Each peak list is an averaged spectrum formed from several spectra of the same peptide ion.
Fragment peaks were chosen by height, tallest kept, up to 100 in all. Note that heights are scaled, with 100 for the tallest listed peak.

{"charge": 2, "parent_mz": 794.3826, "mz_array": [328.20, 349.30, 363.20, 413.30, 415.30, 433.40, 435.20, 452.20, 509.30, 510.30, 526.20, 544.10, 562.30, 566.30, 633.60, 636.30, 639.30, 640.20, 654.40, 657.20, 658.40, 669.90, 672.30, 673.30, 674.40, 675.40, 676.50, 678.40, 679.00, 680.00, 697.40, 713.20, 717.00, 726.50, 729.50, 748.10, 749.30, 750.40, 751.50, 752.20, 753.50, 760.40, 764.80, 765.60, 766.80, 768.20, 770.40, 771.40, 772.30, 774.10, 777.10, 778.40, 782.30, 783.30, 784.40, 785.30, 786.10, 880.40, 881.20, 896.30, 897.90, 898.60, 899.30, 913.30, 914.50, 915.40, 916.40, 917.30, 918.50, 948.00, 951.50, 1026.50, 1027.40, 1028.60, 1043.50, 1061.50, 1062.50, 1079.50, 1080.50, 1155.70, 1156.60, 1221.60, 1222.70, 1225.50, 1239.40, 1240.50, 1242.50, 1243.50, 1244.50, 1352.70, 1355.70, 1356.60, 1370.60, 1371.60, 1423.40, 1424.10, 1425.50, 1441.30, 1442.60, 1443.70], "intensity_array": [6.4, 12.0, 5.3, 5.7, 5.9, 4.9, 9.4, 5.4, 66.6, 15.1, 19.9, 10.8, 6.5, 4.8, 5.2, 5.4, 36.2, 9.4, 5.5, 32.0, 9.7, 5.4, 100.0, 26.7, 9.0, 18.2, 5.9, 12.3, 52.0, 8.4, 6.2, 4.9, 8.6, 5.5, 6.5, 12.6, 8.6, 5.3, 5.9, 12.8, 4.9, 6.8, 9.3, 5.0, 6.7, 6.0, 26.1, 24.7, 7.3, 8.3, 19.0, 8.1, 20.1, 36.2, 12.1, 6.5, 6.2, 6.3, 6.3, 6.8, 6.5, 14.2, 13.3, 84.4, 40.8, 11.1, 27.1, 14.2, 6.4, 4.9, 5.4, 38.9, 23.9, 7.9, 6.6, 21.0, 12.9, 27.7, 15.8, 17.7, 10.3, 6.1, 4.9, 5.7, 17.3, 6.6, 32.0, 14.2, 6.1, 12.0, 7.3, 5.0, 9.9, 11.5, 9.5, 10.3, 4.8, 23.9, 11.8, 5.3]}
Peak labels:
- 349.30: y3
- 509.30: y4
- 672.30: y5
- 913.30: y7
- 1026.50: y8
- 1155.70: y9
- 1242.50: y10
- 1355.70: y11
- 678.40: y11++
- 562.30: b5
- 675.40: b6
- 916.40: b8
- 1079.50: b9
- 1239.40: b10
- 1370.60: b11
- 783.30: y6-NH3
- 896.30: y7-NH3
- 1225.50: y10-NH3
- 328.20: b3-H2O
- 415.30: b4-H2O
- 544.10: b5-H2O
- 657.20: b6-H2O
- 770.40: b7-H2O
- 899.30: b8-NH3
- 1061.50: b9-H2O
- 1221.60: b10-H2O
- 1352.70: b11-H2O
- 760.40: a7
- 510.30: y4 13C
- 673.30: y5 13C
- 676.50: b6 13C
- 784.40: y6-NH3 13C
- 917.30: b8 13C
- 1027.40: y8 13C
- 1080.50: b9 13C
- 1156.60: y9 13C
- 1222.70: b10-H2O 13C
- 1240.50: b10 13C
- 1243.50: y10 13C
- 1356.60: y11 13C
Interpretation: MTISELLQYC[+57.0215]MAK 99%
Calculated monoisotopic mass: 1586.7507 Da | Intensity explained: 57% | Bonds covered: 9 of 12 | Protein: Uncharacterized protein YjbR (yjbR, P0AF50) | Taxon: Escherichia coli | Residues the ladder does not order: M1-T2, L7-Q8, A12-K13

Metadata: Material from Escherichia coli was analysed. The fragments were produced by CID. Low-resolution MS/MS; allow 0.5 m/z on fragment masses.